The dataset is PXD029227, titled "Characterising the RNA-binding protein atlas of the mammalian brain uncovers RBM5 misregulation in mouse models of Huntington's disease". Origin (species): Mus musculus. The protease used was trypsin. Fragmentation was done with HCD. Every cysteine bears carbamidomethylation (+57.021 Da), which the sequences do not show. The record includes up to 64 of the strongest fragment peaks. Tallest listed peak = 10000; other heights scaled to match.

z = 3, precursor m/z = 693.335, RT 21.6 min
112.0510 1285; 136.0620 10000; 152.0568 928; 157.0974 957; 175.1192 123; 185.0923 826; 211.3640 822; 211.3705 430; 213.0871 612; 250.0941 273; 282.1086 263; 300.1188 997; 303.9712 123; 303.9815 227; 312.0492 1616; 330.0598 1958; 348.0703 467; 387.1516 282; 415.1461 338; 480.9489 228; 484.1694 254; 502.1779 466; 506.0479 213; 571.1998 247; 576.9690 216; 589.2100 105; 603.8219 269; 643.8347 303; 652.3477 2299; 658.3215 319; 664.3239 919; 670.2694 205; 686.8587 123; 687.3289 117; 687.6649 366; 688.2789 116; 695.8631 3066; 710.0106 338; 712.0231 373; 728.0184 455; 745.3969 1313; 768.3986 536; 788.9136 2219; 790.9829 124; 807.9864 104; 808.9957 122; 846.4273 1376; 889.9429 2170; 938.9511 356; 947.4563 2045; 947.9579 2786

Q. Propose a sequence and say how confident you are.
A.
1. SPDSDSVSPGPQRPPPSSQR [confident, 99%]

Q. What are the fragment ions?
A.
y1 175.1192
y7 768.3986
y11^2+ 603.8219
y12^2+ 652.3477
y13^2+ 695.8631
y14^2+ 745.3969
y15^2+ 788.9136
y16^2+ 846.4273
y17^2+ 889.9429
y18^2+ 947.4563
y19^3+ 664.3239
b2 185.0923
b3 300.1188
b4 387.1516
b5 502.1779
b6 589.2100
b7 688.2789
y12-17^2+ 643.8347
y13-18^2+ 686.8587
y18-17^2+ 938.9511
b3-18 282.1086
b5-18 484.1694
b6-18 571.1998
b7-18 670.2694
a2 157.0974
precursor-18^3+ 687.3289
precursor-17^3+ 687.6649
internal PD 213.0871
internal PDSD 415.1461
y18^2+ 13C 947.9579